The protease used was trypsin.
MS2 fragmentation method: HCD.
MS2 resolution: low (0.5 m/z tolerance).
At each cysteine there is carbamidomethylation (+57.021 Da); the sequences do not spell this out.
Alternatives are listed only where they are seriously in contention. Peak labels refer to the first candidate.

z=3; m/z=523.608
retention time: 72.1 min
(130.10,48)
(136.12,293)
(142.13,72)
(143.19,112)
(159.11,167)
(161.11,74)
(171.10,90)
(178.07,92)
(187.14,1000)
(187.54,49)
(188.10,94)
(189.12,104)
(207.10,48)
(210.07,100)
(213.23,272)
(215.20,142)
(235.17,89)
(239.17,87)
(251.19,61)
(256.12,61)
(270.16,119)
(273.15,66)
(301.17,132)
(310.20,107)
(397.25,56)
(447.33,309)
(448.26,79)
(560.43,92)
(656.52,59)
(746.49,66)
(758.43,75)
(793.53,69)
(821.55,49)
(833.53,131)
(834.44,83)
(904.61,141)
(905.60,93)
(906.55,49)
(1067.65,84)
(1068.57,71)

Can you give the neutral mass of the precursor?
1567.802 Da, where the mass equals 3 times (m/z − 1.00728).

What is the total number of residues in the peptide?
Residue count: 13.

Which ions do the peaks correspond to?
y2 +YK 310.20, y3 +H 447.33, y4 +I 560.43, y5 +W 746.49, y6 +S 833.53, y7 +A 904.61, y8 +Y 1067.65, b2 +TL 215.20, y1-NH3 130.10, a2 187.14, Imm-Y 136.12, Imm-W 159.11, y3 isotope 448.26, y6 isotope 834.44, y7 isotope 905.60, y8 isotope 1068.57

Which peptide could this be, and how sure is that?
TLTSVYASWIHYK, almost certain, 99%

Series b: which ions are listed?
b2.

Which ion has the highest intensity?
The m/z 187.14 peak is a2, meaning the first 2 residues (TL), charge 1+, minus CO.

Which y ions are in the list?
y2, y3, y4, y5, y6, y7 and y8.

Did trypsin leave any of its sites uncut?
Count: 0.